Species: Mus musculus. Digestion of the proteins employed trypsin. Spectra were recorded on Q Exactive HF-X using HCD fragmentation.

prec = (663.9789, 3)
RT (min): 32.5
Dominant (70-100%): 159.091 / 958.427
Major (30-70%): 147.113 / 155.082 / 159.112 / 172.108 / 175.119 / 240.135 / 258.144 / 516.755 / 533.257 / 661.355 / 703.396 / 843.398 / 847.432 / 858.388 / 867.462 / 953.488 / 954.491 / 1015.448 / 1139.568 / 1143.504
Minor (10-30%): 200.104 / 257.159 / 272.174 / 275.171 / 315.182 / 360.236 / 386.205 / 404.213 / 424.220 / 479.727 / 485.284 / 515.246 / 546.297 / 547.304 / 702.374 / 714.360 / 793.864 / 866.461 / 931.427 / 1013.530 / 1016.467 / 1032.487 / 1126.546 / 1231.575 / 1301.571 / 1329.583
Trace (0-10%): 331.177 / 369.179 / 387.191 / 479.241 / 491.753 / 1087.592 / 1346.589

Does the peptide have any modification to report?
No, there is none to report.

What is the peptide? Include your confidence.
#1 LWREEEDGQWKEEQK (99%)

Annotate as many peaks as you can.
147.113 → y1
159.091 → imm. W
257.159 → y2-H2O
258.144 → y2-NH3
272.174 → a2
275.171 → y2
315.182 → internal WK
331.177 → y5^2
386.205 → y3-H2O
387.191 → y3-NH3
404.213 → y3
424.220 → y6^2
479.241 → y7-H2O^2
515.246 → y4-H2O
516.755 → y8^2
533.257 → y4
661.355 → y5
714.360 → b5
793.864 → b12^2
843.398 → b6
847.432 → y6
858.388 → b13^2
958.427 → b7
1015.448 → b8
1143.504 → b9
1329.583 → b10

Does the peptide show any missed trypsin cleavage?
Yes: after R3 and K11 (2 in all).

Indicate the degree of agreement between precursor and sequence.
Theory gives m/z 663.9815; the error is then -4.0 ppm.